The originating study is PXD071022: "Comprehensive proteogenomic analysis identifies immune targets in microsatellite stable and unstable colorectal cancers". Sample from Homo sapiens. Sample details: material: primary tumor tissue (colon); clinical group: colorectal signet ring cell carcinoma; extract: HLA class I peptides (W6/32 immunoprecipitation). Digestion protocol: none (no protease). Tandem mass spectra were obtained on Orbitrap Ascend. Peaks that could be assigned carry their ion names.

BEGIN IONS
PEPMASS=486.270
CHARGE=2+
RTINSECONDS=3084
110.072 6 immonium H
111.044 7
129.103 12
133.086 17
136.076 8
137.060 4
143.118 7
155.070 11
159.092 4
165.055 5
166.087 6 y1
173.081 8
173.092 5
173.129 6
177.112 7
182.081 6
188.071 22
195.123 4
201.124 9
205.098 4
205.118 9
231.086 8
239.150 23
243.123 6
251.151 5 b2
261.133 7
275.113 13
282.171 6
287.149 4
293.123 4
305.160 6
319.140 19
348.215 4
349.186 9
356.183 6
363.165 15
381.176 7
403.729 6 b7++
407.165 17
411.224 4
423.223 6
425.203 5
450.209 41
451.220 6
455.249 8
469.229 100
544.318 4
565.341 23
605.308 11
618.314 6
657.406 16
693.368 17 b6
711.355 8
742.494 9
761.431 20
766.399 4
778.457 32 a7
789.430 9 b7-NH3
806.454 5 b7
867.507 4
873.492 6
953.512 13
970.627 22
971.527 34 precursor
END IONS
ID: HLKDAQIF - 45% / HLKDAQLF - 30%
Leucine and isoleucine cannot be told apart here.
Precursor neutral mass: 970.525 Da